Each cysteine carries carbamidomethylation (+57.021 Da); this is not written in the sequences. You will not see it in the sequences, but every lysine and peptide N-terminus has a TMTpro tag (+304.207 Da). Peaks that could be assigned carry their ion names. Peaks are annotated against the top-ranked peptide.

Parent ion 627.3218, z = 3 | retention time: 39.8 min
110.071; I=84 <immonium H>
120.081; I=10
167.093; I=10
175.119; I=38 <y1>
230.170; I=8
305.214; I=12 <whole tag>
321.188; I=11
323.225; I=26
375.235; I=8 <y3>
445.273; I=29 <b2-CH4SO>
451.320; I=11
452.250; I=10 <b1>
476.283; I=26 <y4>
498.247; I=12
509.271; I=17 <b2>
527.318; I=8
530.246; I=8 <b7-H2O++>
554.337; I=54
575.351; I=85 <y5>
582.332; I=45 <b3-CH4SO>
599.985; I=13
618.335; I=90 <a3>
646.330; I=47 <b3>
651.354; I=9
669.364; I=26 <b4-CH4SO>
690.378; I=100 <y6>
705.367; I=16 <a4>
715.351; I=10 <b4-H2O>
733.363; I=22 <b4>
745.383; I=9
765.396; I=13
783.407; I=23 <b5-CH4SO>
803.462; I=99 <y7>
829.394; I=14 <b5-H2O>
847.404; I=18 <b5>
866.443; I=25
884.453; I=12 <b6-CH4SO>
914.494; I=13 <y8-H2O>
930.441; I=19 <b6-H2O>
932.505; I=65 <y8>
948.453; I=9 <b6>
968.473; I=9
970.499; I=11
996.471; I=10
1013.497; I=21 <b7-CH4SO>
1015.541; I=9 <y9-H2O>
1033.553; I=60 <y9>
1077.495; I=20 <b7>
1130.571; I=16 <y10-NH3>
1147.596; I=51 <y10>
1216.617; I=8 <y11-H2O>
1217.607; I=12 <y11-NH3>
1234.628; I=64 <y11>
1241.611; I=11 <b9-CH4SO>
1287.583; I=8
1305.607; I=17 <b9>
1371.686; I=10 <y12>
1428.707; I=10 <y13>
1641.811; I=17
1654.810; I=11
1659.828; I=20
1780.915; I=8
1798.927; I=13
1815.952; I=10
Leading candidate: M[Oxidation]GHSNTEIDVTSLR (prob. 0.99)
Precursor mass error: +0.3 ppm
Backbone bonds with an ion: 12 of 13
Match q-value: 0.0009
Source protein: S-adenosylhomocysteine hydrolase-like protein 1 (Ahcyl1, B5DFN2)
Species: Rattus norvegicus
Neutral mass: 1878.944 Da
Residues whose order the peaks leave open: S12-L13

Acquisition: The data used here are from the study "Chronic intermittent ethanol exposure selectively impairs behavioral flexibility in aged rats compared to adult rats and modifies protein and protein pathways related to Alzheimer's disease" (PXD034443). Taxon: Rattus norvegicus. Recorded for this sample: material: hippocampus; time: young adult (8 weeks old at start); tmt mix: ethanol gavage and water gavage rats; fraction: 15. Digestion: trypsin. Source instrument: Q Exactive HF.